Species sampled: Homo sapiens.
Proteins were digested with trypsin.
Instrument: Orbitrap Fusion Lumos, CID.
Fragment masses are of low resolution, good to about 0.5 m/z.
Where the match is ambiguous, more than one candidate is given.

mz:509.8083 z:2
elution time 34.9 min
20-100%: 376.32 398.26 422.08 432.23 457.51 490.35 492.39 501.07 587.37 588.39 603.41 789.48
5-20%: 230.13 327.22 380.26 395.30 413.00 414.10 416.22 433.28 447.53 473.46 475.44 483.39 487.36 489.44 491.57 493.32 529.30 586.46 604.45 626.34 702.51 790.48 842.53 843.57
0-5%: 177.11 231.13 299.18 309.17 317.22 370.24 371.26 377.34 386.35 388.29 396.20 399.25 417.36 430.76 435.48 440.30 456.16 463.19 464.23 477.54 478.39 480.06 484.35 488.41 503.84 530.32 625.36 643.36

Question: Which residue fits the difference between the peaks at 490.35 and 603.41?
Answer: The gap comes to 113.06. The residue that fits is leucine or isoleucine (L/I), residue mass 113.08.

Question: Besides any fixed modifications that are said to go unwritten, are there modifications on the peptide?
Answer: Yes; a TMT 6/10/11-plex tag on K8.

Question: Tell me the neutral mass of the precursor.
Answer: 1017.602 Da, calculated as (m/z − 1.00728) × 2.

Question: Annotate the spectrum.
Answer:
376.32	y1
490.35	y2
603.41	y3
702.51	y4
789.48	y5
395.30	y5++
430.76	y6++
230.13	b3
317.22	b4
416.22	b5
529.30	b6
643.36	b7
586.46	y3-NH3
842.53	y6-H2O
843.57	y6-NH3
299.18	b4-H2O
398.26	b5-H2O
625.36	b7-H2O
626.34	b7-NH3
501.07	parent-H2O++
377.34	y1 iso1
399.25	b5-H2O iso1
417.36	b5 iso1
530.32	b6 iso1
604.45	y3 iso1
790.48	y5 iso1

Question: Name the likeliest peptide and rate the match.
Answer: TGASVLNK[+229.1629] (firm)

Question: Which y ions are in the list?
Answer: y1, y2, y3, y4, y5 and y6.

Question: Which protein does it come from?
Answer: ATP-dependent RNA helicase DDX1 (DDX1, Q92499), residues 83 to 90.

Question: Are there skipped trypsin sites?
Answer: Zero.